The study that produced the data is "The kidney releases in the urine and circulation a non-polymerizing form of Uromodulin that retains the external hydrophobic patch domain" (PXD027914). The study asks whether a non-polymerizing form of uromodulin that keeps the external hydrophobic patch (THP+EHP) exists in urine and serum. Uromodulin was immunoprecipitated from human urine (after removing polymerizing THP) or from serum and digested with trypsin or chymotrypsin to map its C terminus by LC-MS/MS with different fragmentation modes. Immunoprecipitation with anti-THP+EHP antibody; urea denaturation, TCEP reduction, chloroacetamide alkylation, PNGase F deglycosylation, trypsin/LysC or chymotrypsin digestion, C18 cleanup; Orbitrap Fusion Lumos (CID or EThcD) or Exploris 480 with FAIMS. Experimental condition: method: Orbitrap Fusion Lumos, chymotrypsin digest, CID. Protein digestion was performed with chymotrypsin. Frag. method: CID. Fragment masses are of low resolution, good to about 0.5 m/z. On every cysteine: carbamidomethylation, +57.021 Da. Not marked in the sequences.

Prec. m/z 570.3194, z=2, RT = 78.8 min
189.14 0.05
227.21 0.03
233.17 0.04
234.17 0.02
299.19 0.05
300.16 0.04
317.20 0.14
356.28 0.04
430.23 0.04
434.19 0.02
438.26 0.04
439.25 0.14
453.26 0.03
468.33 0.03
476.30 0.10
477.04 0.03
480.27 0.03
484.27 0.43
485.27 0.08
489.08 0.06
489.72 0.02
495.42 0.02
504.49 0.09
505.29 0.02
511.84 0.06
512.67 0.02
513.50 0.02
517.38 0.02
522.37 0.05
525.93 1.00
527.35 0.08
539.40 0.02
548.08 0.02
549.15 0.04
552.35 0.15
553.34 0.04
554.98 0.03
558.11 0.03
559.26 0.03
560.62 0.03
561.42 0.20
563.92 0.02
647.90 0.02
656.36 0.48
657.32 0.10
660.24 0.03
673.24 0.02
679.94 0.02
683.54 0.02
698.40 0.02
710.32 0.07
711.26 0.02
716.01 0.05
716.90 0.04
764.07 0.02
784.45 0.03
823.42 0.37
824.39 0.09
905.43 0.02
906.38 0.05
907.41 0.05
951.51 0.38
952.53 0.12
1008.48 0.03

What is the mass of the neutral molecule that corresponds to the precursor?
Neutral mass: 1138.624 Da; formula: (m/z − 1.00728) × 2.

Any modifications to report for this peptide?
No modifications to list.

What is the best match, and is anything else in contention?
LLEQPEIQVA
Chance of being right: 99%
Close rivals: none

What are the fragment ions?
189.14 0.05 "y2"
227.21 0.03 "b2"
233.17 0.04 "unassigned"
234.17 0.02 "unassigned"
299.19 0.05 "y3-H2O"
300.16 0.04 "unassigned"
317.20 0.14 "y3"
356.28 0.04 "b3"
430.23 0.04 "y4"
434.19 0.02 "unassigned"
438.26 0.04 "unassigned"
439.25 0.14 "unassigned"
453.26 0.03 "unassigned"
468.33 0.03 "unassigned"
476.30 0.10 "unassigned"
477.04 0.03 "unassigned"
480.27 0.03 "unassigned"
484.27 0.43 "b4"
485.27 0.08 "b4 M+1"
489.08 0.06 "unassigned"
489.72 0.02 "unassigned"
495.42 0.02 "unassigned"
504.49 0.09 "unassigned"
505.29 0.02 "unassigned"
511.84 0.06 "unassigned"
512.67 0.02 "unassigned"
513.50 0.02 "unassigned"
517.38 0.02 "unassigned"
522.37 0.05 "unassigned"
525.93 1.00 "unassigned"
527.35 0.08 "unassigned"
539.40 0.02 "unassigned"
548.08 0.02 "unassigned"
549.15 0.04 "unassigned"
552.35 0.15 "unassigned"
553.34 0.04 "unassigned"
554.98 0.03 "unassigned"
558.11 0.03 "unassigned"
559.26 0.03 "unassigned"
560.62 0.03 "unassigned"
561.42 0.20 "precursor-H2O(2+)"
563.92 0.02 "unassigned"
647.90 0.02 "unassigned"
656.36 0.48 "y6"
657.32 0.10 "y6 M+1"
660.24 0.03 "unassigned"
673.24 0.02 "unassigned"
679.94 0.02 "unassigned"
683.54 0.02 "unassigned"
698.40 0.02 "unassigned"
710.32 0.07 "b6"
711.26 0.02 "b6 M+1"
716.01 0.05 "unassigned"
716.90 0.04 "unassigned"
764.07 0.02 "unassigned"
784.45 0.03 "y7"
823.42 0.37 "b7"
824.39 0.09 "b7 M+1"
905.43 0.02 "unassigned"
906.38 0.05 "unassigned"
907.41 0.05 "unassigned"
951.51 0.38 "b8"
952.53 0.12 "b8 M+1"
1008.48 0.03 "y9-H2O"

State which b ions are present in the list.
b2, b3, b4, b6, b7 and b8.

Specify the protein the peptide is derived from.
Alpha-2-antiplasmin (SERPINF2, P08697), residues 279 to 288.

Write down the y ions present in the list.
y2, y3, y4, y6 and y7.